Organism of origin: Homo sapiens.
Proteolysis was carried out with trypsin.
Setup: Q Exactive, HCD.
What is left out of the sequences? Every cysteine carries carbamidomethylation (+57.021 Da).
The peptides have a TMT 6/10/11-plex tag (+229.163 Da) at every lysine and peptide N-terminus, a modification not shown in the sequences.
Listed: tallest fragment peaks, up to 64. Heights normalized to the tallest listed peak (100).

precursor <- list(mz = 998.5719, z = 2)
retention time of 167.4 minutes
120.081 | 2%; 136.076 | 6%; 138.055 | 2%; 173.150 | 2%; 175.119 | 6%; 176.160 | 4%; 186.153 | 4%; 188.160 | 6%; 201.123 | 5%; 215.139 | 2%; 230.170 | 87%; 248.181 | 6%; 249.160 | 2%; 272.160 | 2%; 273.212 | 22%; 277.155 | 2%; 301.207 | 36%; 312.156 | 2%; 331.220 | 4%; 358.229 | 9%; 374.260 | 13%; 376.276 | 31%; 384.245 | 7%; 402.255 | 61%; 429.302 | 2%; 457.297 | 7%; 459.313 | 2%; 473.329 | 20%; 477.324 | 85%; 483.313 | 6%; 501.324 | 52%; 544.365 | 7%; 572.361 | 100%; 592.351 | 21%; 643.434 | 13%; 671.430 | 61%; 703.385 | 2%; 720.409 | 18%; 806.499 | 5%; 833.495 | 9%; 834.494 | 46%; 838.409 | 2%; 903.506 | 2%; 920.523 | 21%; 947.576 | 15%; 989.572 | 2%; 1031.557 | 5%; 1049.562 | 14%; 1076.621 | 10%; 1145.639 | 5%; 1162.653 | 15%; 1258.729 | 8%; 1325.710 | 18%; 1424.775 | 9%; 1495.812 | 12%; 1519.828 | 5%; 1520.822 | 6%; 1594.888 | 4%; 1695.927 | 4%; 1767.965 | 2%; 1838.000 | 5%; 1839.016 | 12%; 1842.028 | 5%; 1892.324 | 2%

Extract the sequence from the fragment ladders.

Converting the precursor at m/z 998.5719 (2+) to neutral mass gives 1995.129 Da.

y ions in order from the C-terminus, measured from water plus a proton (19.018):
y1 376.276: +357.258 = K(+229.16)
y2 477.324: +101.048 = T
y3 592.351: +115.027 = D
y4 720.409: +128.058 = Q
y5 833.495: +113.086 = L/I
y6 920.523: +87.028 = S
y7 1049.562: +129.039 = E
y8 1162.653: +113.091 = L/I
y9 1325.710: +163.057 = Y
y10 1424.775: +99.065 = V
y11 1495.812: +71.037 = A
y12 1594.888: +99.076 = V
y13 1695.927: +101.039 = T
Spacing between the final y ion and MH+: 300.21 = A with the terminal +229.16

From a start of one proton (1.007), the b ions read from the N-terminal end:
b1 301.207: +300.200 = A with the terminal +229.16
b2 402.255: +101.048 = T
b3 501.324: +99.069 = V
b4 572.361: +71.037 = A
b5 671.430: +99.069 = V
b6 834.494: +163.064 = Y
b7 947.576: +113.082 = L/I
b8 1076.621: +129.045 = E
b(n) 1519.828: +443.207 = a stretch of undetermined residues
Last b ion to MH+ minus water: 458.30 = a gap (could be K(+229.16) + T, in either order)

The spectrum matches ATVAVYLESLQDTK, whose calculated mass is 1995.129 Da. The steps do not tell L from I, so the letters chosen there are not shown by the ladders.

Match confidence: 99%
Assigned peaks:
imm Y: 136.076
int. TV: 201.123
tag ion: 230.170
int. YL-CO: 249.160
int. TVA: 272.160
a1: 273.212
int. YL: 277.155
b1: 301.207
a2: 374.260
y1: 376.276
b2-H2O: 384.245
b2: 402.255
y2-H2O: 459.313
a3: 473.329
y2: 477.324
b3-H2O: 483.313
b3: 501.324
a4: 544.365
b4: 572.361
y3: 592.351
a5: 643.434
b5: 671.430
y4-NH3: 703.385
y4: 720.409
a6: 806.499
y5: 833.495
b6: 834.494
y6-NH3: 903.506
y6: 920.523
b7: 947.576
p-H2O^2: 989.572
y7-H2O: 1031.557
y7: 1049.562
b8: 1076.621
b9-H2O: 1145.639
y8: 1162.653
b10-H2O: 1258.729
y9: 1325.710
y10: 1424.775
y11: 1495.812
b12: 1519.828
b12+i: 1520.822
y12: 1594.888
y13: 1695.927